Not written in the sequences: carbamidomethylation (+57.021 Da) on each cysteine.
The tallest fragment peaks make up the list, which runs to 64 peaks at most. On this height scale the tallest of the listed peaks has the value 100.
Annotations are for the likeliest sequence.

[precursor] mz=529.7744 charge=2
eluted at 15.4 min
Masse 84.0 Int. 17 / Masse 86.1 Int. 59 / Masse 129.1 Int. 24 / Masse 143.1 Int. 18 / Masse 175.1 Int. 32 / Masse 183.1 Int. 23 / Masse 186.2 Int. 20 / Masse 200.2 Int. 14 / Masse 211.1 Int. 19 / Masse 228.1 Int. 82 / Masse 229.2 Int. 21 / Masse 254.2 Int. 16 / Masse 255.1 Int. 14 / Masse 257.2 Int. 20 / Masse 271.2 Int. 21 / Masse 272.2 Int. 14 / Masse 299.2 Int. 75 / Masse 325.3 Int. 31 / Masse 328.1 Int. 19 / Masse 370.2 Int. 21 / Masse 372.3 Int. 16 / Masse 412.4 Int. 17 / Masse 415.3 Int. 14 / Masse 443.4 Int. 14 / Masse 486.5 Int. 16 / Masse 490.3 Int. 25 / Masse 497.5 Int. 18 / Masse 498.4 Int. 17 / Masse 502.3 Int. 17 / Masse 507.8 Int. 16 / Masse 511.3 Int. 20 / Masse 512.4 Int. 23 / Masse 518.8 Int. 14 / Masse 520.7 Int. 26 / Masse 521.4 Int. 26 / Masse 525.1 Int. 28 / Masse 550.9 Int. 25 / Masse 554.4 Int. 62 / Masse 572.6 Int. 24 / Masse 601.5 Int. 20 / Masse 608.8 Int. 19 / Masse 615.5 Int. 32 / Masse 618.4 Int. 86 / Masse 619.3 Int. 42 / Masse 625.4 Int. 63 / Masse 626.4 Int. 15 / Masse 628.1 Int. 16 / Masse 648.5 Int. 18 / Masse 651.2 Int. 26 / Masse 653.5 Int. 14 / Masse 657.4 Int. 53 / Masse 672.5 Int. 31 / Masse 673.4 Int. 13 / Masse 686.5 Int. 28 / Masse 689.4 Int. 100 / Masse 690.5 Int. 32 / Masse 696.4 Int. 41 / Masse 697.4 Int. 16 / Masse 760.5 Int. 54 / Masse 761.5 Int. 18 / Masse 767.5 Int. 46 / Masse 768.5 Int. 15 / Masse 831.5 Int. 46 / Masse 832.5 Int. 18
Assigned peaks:
175.1 y1+ +R
272.2 y2+ +P
490.3 y4+ +AM[Oxidation]
618.4 y6+ +GA
689.4 y7+ +A
760.5 y8+ +A
831.5 y9+ +A
228.1 b2+ +LN
299.2 b3+ +A
370.2 b4+ +A
254.2 y2-H2O+
211.1 b2-NH3+
200.2 a2+
271.2 a3+
619.3 y6+ 13C
690.5 y7+ 13C
761.5 y8+ 13C
832.5 y9+ 13C
Peptide candidates: {"LNAAAGAAM[Oxidation]PR": "99%"}
Modified residues: oxidation on M9
Formula: C43H75N15O14S
Monoisotopic mass: 1057.5339 Da
Precursor error: +0.4 ppm
Bond coverage: 7 of 10
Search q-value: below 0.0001
Source protein: Uncharacterized protein (TGME49_257370, A0A125YUP8)
Location: 602-612
Precursor neutral mass: 1057.534 Da
Order not shown by the fragments: L1-N2, G6-A7, A8-M9

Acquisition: Organism(s): Toxoplasma gondii. Protein digestion was performed with trypsin. Spectrometer: Orbitrap Eclipse. Fragment tolerance: 0.5 m/z.